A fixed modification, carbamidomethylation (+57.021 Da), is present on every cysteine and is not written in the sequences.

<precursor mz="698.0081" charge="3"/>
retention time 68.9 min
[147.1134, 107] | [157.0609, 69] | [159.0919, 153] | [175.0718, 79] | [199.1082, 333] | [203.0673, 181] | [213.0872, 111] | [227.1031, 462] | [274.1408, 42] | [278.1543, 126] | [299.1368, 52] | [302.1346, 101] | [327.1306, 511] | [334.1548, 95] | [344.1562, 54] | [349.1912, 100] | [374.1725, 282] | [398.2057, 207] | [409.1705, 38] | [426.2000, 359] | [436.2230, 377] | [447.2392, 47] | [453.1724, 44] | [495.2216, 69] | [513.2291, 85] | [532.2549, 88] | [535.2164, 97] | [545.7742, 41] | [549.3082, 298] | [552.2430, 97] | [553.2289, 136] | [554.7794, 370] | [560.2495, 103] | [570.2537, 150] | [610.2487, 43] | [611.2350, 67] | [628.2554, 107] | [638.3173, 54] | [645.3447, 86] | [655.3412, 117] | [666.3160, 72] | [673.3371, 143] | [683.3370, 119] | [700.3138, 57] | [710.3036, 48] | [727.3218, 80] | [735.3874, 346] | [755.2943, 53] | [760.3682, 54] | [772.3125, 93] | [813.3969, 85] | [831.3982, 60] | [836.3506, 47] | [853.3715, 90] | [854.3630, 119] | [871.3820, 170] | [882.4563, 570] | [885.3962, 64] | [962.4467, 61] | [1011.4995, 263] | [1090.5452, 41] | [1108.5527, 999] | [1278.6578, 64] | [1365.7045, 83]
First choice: SDVPDNVSGIPEFWLSAMK, probability 99%
Chemical formula: C94H142N22O30S; Theoretical neutral mass: 2090.9983 Da; Precursor error: +2.0 ppm; Intensity explained: 78%; Bond coverage: 15 of 18; Organism: Gibberella zeae; Observed mass: 2091.002 Da
Annotated peaks: 147.1134 = y1, 159.0919 = immonium W, 175.0718 = a2, 199.1082 = internal-PE-CO, 203.0673 = b2, 213.0872 = internal-PD, 227.1031 = internal-PE, 274.1408 = a3, 278.1543 = y2, 302.1346 = b3, 327.1306 = internal-PDN, 334.1548 = internal-FW, 349.1912 = y3, 374.1725 = internal-PEF, 426.2000 = internal-VPDN, 436.2230 = y4, 447.2392 = internal-FWL, 513.2291 = internal-PDNVS, 545.7742 = y9-H2O++, 549.3082 = y5, 554.7794 = y9++, 560.2495 = internal-PEFW, 570.2537 = internal-PDNVSG, 610.2487 = b6-H2O, 611.2350 = b6-NH3, 628.2554 = b6, 673.3371 = internal-PEFWL, 710.3036 = b7-NH3, 727.3218 = b7, 735.3874 = y6, 760.3682 = internal-PEFWLS, 853.3715 = b9-H2O, 871.3820 = b9, 882.4563 = y7, 1011.4995 = y8, 1090.5452 = y9-H2O, 1108.5527 = y9, 1278.6578 = y11

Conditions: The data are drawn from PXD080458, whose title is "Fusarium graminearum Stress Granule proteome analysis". Source organism: Fusarium graminearum. Recorded for this sample: extract: stress granule-enriched fraction. The protein sample was treated with trypsin for digestion. Acquired on Q Exactive.